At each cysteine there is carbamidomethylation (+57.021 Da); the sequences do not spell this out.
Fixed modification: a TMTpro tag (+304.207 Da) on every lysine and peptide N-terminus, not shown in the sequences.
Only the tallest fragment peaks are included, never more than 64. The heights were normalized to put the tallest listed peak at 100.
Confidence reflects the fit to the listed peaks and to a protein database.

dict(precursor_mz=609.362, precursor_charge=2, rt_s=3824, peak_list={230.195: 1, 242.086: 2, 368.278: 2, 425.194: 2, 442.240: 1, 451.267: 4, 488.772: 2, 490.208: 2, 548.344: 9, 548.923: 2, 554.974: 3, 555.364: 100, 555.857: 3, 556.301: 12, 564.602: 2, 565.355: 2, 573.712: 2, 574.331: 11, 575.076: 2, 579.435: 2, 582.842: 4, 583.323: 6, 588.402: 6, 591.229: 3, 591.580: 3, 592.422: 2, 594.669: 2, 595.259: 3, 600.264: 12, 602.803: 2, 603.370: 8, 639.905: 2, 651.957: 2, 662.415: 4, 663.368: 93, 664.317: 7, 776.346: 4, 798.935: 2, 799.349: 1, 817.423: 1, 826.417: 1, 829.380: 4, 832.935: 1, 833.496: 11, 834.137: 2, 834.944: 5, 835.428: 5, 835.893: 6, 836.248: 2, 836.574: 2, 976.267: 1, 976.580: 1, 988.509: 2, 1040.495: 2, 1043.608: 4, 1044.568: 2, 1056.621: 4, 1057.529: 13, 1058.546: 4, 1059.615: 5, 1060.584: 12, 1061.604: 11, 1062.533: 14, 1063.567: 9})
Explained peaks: {"y5": 555.36, "b3": 548.34, "b4": 663.37, "b6": 833.50, "b8": 1043.61}
Top hit: GSVDLGPLR
Confidence: probable, 95%
Close rivals: none
Elemental formula: C47[13C]7H93N13[15N]2O16; Intensity explained: 48%; Bond coverage: 4 of 8; Order not shown by the fragments: G1-V3, L5-G6, P7-L8

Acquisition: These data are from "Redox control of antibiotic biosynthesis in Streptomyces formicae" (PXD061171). The biological source of the sample is Streptomyces formicae. The enzyme used for digestion was trypsin. The mass spectrometer used was Orbitrap Eclipse, with CID as the fragmentation method.